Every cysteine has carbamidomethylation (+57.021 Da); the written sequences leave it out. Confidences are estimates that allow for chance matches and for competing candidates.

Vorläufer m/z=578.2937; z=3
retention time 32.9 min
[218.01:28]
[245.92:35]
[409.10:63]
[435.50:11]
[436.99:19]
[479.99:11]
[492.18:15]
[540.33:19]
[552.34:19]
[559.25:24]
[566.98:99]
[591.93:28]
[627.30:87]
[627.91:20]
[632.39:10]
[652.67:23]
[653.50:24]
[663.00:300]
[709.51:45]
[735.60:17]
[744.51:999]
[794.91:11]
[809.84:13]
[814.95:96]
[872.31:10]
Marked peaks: 591.93 is y9^2; 627.30 is y10^2 +A; 663.00 is y11^2 +A; 744.51 is y12^2 +Y; 245.92 is b2 +NM; 409.10 is b3 +Y; 218.01 is a2
Proposed sequence: NMYAAENIWHSIRK
Assignment confidence: 90%
PTMs: none
Theoretical neutral mass: 1731.8515 Da
Error: +4.5 ppm
Share of listed intensity explained: 76%
Bonds covered: 4 of 13
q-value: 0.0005
Residues the ladder does not order: N1-M2, E6-K14

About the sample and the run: The origin of the sample is Trichococcus patagoniensis. Conditions of this sample: strain: DSM 18806T; material: cells; treatment: growth at 30 °C; extract: French press lysate, in-gel tryptic digest; fraction: gel slice a. Proteins were proteolysed with trypsin. The measurements used LTQ Orbitrap as the mass spectrometer and CID for fragmentation. Fragment m/z values are accurate only to about 0.5.